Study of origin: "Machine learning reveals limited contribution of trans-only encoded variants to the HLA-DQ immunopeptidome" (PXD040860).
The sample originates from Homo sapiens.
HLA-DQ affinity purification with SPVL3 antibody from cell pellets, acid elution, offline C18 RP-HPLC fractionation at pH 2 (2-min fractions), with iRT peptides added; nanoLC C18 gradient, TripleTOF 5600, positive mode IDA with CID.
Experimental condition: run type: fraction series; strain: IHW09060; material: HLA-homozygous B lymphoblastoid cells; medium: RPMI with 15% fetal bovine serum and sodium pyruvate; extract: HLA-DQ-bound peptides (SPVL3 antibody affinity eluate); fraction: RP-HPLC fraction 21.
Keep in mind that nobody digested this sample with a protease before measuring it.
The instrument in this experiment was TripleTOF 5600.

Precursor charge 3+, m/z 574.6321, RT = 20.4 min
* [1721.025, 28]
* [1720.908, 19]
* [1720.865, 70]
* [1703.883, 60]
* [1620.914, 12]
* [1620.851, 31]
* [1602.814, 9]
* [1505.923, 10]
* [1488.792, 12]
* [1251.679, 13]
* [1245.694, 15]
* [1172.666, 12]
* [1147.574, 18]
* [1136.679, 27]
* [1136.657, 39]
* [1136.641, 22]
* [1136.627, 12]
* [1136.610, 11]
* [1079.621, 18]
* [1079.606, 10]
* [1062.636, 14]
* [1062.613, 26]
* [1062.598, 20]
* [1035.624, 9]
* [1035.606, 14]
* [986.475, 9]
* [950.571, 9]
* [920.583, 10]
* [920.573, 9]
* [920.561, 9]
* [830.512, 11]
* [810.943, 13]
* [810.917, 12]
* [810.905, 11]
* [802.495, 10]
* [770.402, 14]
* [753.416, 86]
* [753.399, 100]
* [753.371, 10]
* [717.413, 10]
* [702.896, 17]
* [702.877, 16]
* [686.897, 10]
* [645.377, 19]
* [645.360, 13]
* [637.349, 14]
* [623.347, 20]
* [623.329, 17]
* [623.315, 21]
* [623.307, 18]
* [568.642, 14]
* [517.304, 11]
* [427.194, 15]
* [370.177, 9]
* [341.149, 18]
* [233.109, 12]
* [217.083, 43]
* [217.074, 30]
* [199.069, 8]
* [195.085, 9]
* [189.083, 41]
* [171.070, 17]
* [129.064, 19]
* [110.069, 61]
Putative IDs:
1) TDTDNLGIRIPVGHVD	0.99
Formula: C73H120N22O26; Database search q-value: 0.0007; Protein's organism: Homo sapiens
Assignments: {"Imm-H": 110.069, "a2+": 189.083, "b2-H2O+": 199.069, "b2+": 217.083, "y2+": 233.109, "y3+": 370.177, "y4+": 427.194, "precursor-H2O+++": 568.642, "y6+": 623.315, "y12++": 645.377, "y13++": 702.877, "y14++": 753.399, "y15++": 810.917, "b9+": 986.475, "y10+": 1062.598, "y14-NH3+": 1488.792, "y15-H2O+": 1602.814, "y15+": 1620.851}